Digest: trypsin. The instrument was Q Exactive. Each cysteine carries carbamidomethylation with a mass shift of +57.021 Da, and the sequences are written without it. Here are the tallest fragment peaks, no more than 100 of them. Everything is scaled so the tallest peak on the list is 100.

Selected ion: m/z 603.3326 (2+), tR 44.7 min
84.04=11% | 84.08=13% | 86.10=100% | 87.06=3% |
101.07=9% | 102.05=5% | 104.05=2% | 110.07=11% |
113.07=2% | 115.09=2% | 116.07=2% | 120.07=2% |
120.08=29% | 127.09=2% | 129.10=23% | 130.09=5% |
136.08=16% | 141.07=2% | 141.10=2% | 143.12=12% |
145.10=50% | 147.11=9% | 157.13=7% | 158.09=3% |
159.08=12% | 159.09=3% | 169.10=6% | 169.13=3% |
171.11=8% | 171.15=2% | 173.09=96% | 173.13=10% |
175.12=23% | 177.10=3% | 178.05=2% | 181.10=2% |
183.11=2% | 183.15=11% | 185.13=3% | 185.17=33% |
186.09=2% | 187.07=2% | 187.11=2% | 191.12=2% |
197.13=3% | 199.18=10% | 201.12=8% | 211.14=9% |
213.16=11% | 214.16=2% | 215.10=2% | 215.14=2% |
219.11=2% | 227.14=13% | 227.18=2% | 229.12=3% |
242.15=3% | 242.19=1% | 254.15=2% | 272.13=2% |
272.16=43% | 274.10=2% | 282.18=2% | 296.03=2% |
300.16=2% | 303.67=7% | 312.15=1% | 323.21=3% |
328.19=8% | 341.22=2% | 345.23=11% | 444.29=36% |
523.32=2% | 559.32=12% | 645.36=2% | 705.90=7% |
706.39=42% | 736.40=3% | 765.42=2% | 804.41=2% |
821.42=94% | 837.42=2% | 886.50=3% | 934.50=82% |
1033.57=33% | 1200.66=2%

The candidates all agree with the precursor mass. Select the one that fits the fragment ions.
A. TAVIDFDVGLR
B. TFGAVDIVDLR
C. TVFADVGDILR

Choose A, TAVIDFDVGLR. Matching b and y ions: 10 for A, 1 for B and 2 for C.

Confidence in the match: 0.99
Fragment ions:
* 86.10 = imm. L/I
* 173.09 = b2+
* 821.42 = y7+
* 934.50 = y8+
* 145.10 = a2+
* 272.16 = b3+
* 706.39 = y6+
* 444.29 = y4+
* 1033.57 = y9+
* 185.17 = internal VI-CO
* 120.08 = imm. F
* 175.12 = y1+
* 143.12 = internal AV-CO
* 559.32 = y5+
* 213.16 = internal VI
* 345.23 = y3+
* 328.19 = internal VID
* 171.11 = internal AV
* 201.12 = internal ID-CO
* 229.12 = internal ID
* 158.09 = y1-NH3+
* 187.11 = internal DV-CO
* 254.15 = b3-H2O+
* 272.13 = internal DVG
* 215.10 = internal DV